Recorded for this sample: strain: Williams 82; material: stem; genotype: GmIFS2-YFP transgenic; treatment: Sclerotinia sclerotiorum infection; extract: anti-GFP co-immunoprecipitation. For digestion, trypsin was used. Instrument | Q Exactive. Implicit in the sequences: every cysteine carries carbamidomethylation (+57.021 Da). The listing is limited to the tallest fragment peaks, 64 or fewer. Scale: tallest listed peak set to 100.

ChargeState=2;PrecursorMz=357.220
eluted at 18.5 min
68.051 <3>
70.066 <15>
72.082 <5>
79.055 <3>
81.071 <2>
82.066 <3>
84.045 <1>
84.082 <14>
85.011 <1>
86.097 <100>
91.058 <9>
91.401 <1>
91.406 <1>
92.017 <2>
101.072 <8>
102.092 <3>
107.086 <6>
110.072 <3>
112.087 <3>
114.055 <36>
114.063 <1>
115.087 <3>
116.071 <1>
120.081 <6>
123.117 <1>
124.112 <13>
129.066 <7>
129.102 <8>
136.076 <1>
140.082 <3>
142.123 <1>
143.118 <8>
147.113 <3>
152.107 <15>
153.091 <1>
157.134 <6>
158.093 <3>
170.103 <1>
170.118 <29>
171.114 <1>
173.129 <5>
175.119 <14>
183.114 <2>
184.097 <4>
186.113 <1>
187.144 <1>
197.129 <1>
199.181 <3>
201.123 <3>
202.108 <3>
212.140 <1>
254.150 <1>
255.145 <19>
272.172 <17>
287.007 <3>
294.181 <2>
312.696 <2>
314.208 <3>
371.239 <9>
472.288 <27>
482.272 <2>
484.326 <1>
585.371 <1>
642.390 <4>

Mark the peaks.
175.119 = y1 +R; 272.172 = y2 +P; 371.239 = y3 +V; 472.288 = y4 +T; 585.371 = y5 +L; 642.390 = y6 +G; 129.066 = b2 +AG; 158.093 = y1-NH3; 255.145 = y2-NH3; 312.696 = y6-H2O++; 101.072 = a2; 143.118 = GL-CO internal; 171.114 = GL internal; 173.129 = TV-CO internal; 183.114 = TV-H2O internal; 197.129 = VP internal; 201.123 = TV internal; 314.208 = LTV internal; 70.066 = Imm-P; 72.082 = Imm-V; 86.097 = Imm-L/I; 112.087 = Imm-R-NH3

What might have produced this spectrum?
AGLTVPR [firm, 99%]

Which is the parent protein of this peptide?
2-hydroxyisoflavanone synthase (IFS2, Q9SWR5), residues 495 to 501; the same sequence is also encoded elsewhere (other genes: 8).

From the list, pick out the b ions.
b2.

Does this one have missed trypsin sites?
No, none.

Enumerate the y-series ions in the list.
y1, y2, y3, y4, y5 and y6.